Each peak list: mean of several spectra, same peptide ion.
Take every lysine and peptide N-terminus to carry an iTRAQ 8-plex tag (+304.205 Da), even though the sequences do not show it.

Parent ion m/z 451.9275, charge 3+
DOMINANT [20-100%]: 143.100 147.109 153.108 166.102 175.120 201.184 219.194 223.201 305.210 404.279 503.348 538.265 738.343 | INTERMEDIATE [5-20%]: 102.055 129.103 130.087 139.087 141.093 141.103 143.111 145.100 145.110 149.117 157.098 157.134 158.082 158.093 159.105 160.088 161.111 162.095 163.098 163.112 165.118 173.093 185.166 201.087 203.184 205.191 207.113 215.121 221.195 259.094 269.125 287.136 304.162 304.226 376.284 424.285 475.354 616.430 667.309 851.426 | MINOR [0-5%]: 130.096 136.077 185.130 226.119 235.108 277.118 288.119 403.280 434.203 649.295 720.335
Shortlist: {"VVIAESFER": "almost certain, 99%"}
Mods: only the fixed ones | Formula: C54[13C]7H100N15[15N]O18 | Monoisotopic mass: 1352.7607 Da | Intensity explained: 43% | Backbone bonds with an ion: 8 of 8 | Source protein: Aconitate hydratase A (acnA, P25516) | Species: Escherichia coli | Order taken from the database: none
Peak labels: 102.055 Imm-E | 158.093 y1-NH3 | 175.120 y1 | 226.119 y3²⁺ | 287.136 y2-NH3 | 288.119 internal AES | 304.162 y2 | 305.210 whole tag | 376.284 a1 | 404.279 b1 | 434.203 y3-NH3 | 475.354 a2 | 503.348 b2 | 538.265 y4 | 616.430 b3 | 649.295 y5-H2O | 667.309 y5 | 720.335 y6-H2O | 738.343 y6 | 851.426 y7

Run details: The specimen is from Escherichia coli. Fragmentation was carried out by HCD.